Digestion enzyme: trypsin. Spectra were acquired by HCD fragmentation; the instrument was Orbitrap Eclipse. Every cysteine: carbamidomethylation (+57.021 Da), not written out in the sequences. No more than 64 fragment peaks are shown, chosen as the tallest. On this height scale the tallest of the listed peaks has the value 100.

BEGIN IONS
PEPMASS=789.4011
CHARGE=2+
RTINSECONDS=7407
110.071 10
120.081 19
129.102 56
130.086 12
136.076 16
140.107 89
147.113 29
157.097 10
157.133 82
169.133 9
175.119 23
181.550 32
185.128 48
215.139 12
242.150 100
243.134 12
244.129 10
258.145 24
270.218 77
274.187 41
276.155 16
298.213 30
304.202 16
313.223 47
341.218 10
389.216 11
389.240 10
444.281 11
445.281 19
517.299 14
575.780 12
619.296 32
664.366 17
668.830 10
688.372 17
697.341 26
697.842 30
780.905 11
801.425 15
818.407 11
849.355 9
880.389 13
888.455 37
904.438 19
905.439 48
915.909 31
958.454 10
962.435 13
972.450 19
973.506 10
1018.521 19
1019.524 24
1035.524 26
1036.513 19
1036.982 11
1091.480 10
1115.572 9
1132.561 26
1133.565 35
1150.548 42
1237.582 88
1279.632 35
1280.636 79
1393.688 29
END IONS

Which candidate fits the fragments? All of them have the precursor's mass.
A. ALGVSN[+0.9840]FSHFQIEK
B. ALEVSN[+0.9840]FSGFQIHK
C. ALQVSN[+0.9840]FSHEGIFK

A = ALGVSN[+0.9840]FSHFQIEK. Compare the matched b and y ions: 17 for A, 4 for B and 4 for C.

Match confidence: probable
Peak labels:
ion	m/z
b3	242.150
y10	1237.582
a2	157.133
y1-H2O	129.102
b2	185.128
a4	313.223
y9	1150.548
y7	888.455
y10 2+	619.296
y12 2+ iso1	697.842
y1	147.113
y12 2+	697.341
y8	1035.524
y2-H2O	258.145
Imm-F	120.081
y5	664.366
y2	276.155
y6	801.425
y4	517.299
y9 2+	575.780
IE-CO internal	215.139
IE internal	243.134
y1-NH3	130.086
FQI internal	389.216
b4	341.218
Imm-H	110.071
GVS internal	244.129
GV internal	157.097
y11 2+	668.830
y3	389.240